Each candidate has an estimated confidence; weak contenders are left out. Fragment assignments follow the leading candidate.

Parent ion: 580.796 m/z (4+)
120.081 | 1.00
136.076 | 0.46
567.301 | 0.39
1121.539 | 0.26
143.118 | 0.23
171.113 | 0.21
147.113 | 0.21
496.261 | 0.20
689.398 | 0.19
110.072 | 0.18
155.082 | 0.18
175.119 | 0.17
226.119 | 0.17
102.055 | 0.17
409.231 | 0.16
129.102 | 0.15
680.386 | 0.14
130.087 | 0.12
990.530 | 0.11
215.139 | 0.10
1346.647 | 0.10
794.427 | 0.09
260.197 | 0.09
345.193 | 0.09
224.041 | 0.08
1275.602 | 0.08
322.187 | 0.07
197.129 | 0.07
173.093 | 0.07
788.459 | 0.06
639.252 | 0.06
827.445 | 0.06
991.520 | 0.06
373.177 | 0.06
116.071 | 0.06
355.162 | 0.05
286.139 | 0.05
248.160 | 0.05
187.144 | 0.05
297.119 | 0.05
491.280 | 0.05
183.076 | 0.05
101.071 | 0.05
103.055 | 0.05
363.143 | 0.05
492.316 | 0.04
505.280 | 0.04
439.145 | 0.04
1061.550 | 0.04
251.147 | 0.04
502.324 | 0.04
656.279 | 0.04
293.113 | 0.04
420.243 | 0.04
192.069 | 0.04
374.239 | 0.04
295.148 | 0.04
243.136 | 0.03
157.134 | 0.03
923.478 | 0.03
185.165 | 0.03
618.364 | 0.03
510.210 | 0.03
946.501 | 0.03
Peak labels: 175.119 = y1 +R, 409.231 = y3 +PH, 496.261 = y4 +S, 567.301 = y5 +A, 680.386 = y6 +L, 827.445 = y7 +F, 226.119 = b4^2+, 1121.539 = b9, 1275.602 = b11 +PG, 1346.647 = b12 +A, 295.148 = y2-NH3, 183.076 = b2-H2O, 173.093 = a2, 155.082 = PG internal, 293.113 = EY internal, 101.071 = Imm-Q, 102.055 = Imm-E, 110.072 = Imm-H, 120.081 = Imm-F, 136.076 = Imm-Y
Best match: AEHLLHEYQPGAFFLASPHR
Match confidence: firm, 99%
Intensity explained: 56%
Backbone bonds with an ion: 10 of 19
Protein: Isochorismate synthase DhbC (dhbC, P45744)
Location: 12-31
Organism: Bacillus subtilis
Order not fixed by the main ion series: A1-L4, L5-Q9, P10-G11, P18-H19

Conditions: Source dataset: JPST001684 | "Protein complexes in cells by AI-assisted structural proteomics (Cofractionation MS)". The sample was prepared from Bacillus subtilis subsp. subtilis str. 168. Protein cleavage by trypsin. Spectra were acquired on Q Exactive.